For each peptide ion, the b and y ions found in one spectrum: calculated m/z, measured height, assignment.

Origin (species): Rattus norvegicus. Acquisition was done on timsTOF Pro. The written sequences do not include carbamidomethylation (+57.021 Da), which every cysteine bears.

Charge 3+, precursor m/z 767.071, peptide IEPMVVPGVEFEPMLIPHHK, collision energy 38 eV
486.776 100 "y8++"
518.283 78 "y4"
689.353 65 "y11++"
744.452 8 "y6"
767.398 79 "y13++"
815.924 68 "y14++"
865.458 50 "y15++"
914.993 48 "y16++"
972.545 44 "y8"
1101.587 40 "y9"
1327.660 16 "b12"

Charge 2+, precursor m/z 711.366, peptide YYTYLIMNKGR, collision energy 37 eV
327.134 73 "b2"
428.182 100 "b3"
591.245 83 "b4"
704.329 20 "b5"
718.403 38 "y6"
817.413 29 "b6"
831.487 93 "y7"
994.550 67 "y8"
1095.598 63 "y9"
1258.661 50 "y10"

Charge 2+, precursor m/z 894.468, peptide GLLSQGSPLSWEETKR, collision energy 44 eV
284.197 32 "b3"
371.229 52 "b4"
499.287 17 "b5"
533.304 4 "y4"
556.309 44 "b6"
643.341 100 "b7"
662.347 14 "y5"
740.394 13 "b8"
848.426 14 "y6"
853.478 42 "b9"
935.458 17 "y7"
940.510 36 "b10"
1048.542 8 "y8"
1126.589 2 "b11"
1145.595 14 "y9"
1232.627 21 "y10"
1255.632 8 "b12"
1289.648 14 "y11"
1384.674 11 "b13"
1417.707 10 "y12"
1485.722 6 "b14"
1504.739 8 "y13"

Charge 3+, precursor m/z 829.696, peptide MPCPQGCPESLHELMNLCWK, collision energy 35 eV
493.223 81 "y3"
614.242 58 "b5"
697.786 100 "b12++"
720.350 60 "y5"
828.897 71 "y13++"
851.390 66 "y6"
1049.979 59 "y17++"
1129.994 73 "y18++"
1178.521 82 "y19++"
1257.506 30 "b11"

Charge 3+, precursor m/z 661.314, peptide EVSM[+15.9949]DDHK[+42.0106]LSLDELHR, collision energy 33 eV
229.118 23 "b2"
312.178 24 "y2"
316.150 21 "b3"
335.169 28 "y5++"
391.711 45 "y6++"
425.262 52 "y3"
435.227 31 "y7++"
554.305 49 "y4"
576.822 22 "y9++"
600.764 26 "b10++"
645.352 50 "y10++"
669.331 50 "y5"
702.865 26 "y11++"
760.379 56 "y12++"
782.416 60 "y6"
833.896 29 "y13++"
869.448 58 "y7"
877.412 100 "y14++"
982.532 33 "y8"
1113.488 17 "b9"
1152.637 21 "y9"
1200.520 15 "b10"
1289.696 31 "y10"
1557.674 22 "b13"

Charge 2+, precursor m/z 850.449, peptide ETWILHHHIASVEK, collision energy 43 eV
276.155 85 "y2"
417.177 62 "b3"
462.256 82 "y4"
530.261 65 "b4"
533.293 89 "y5"
646.377 11 "y6"
780.404 36 "b6"
783.436 100 "y7"
917.463 58 "b7"
920.495 28 "y8"
1054.522 25 "b8"
1057.554 57 "y9"
1167.606 61 "b9"
1170.638 36 "y10"
1283.722 60 "y11"

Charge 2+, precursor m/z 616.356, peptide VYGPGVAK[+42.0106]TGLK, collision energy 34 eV
260.197 27 "y2"
263.139 44 "b2"
317.218 24 "y3"
320.160 27 "b3"
418.266 31 "y4"
474.235 24 "b5"
573.303 28 "b6"
588.372 23 "y5"
644.340 60 "b7"
659.409 100 "y6"
758.477 16 "y7"
814.446 23 "b8"
815.499 68 "y8"
912.551 66 "y9"
915.493 12 "b9"
969.573 77 "y10"
972.515 16 "b10"
1132.636 25 "y11"

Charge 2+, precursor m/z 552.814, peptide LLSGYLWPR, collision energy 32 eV
371.229 24 "b4"
458.251 26 "y3"
534.292 23 "b5"
571.335 21 "y4"
734.398 25 "y5"
791.420 17 "y6"
878.452 100 "y7"
991.536 23 "y8"

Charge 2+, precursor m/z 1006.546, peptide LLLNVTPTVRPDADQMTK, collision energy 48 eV
340.259 62 "b3"
379.201 80 "y3"
454.302 44 "b4"
553.371 100 "b5"
654.419 25 "b6"
951.587 21 "b9"
1061.504 59 "y9"
1358.673 33 "y12"
1459.721 90 "y13"

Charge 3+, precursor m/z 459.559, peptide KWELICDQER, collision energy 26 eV
444.224 68 "b3"
547.247 100 "y4"
557.308 48 "b4"
670.392 43 "b5"
707.278 61 "y5"
820.362 41 "y6"